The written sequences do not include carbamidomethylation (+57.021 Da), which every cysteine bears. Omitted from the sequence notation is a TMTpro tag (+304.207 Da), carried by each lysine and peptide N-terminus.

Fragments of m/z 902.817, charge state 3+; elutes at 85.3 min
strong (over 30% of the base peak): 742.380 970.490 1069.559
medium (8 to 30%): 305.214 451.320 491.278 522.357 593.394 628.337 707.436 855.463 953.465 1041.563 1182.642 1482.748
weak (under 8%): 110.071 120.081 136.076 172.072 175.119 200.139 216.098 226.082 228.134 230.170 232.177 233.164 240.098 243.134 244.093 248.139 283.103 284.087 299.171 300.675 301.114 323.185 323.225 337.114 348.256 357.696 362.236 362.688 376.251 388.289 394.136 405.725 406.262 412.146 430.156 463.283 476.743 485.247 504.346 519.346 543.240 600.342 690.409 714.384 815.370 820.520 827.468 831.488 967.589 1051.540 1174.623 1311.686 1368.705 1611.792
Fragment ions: 110.07 -> imm(H); 120.08 -> imm(F); 172.07 -> internal-GN; 200.14 -> internal-NI-CO; 216.10 -> internal-NE-CO; 226.08 -> internal-NE-H2O; 228.13 -> internal-NI; 243.13 -> internal-LE; 244.09 -> internal-NE; 283.10 -> internal-EGN-H2O; 299.17 -> internal-INA; 301.11 -> internal-EGN; 305.21 -> intact tag; 362.24 -> b(1)+; 362.69 -> b(4)-H2O++; 430.16 -> internal-EGNE; 451.32 -> y(1)+; 463.28 -> a(2)+; 476.74 -> b(6)-H2O++; 491.28 -> b(2)+; 504.35 -> y(2)-H2O+; 522.36 -> y(2)+; 593.39 -> y(3)+; 600.34 -> a(3)+; 628.34 -> b(3)+; 690.41 -> y(4)-NH3+; 707.44 -> y(4)+; 714.38 -> a(4)+; 742.38 -> b(4)+; 820.52 -> y(5)+; 827.47 -> a(5)+; 855.46 -> b(5)+; 953.47 -> b(6)-NH3+; 967.59 -> y(6)+; 970.49 -> b(6)+; 1041.56 -> a(7)+; 1051.54 -> b(7)-H2O+; 1069.56 -> b(7)+; 1182.64 -> b(8)+; 1311.69 -> b(9)+; 1368.71 -> b(10)+; 1482.75 -> b(11)+; 1611.79 -> b(12)+
Best candidate: GEHNIDVLEGNEQFINAAK
Certainty: 99%
Calculated mass: 2705.4270 Da | Explained intensity: 88% | Species: Sus scrofa | Measured neutral mass: 2705.429 Da

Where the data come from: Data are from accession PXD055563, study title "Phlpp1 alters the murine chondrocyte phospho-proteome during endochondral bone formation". Taxon: Mus musculus. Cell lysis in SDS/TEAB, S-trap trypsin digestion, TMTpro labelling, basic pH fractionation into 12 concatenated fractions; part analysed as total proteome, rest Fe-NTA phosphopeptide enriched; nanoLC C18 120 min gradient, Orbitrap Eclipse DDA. Recorded for this sample: material: chondrocytes; extract: total protein (unenriched); fraction: 08. enzyme=trypsin.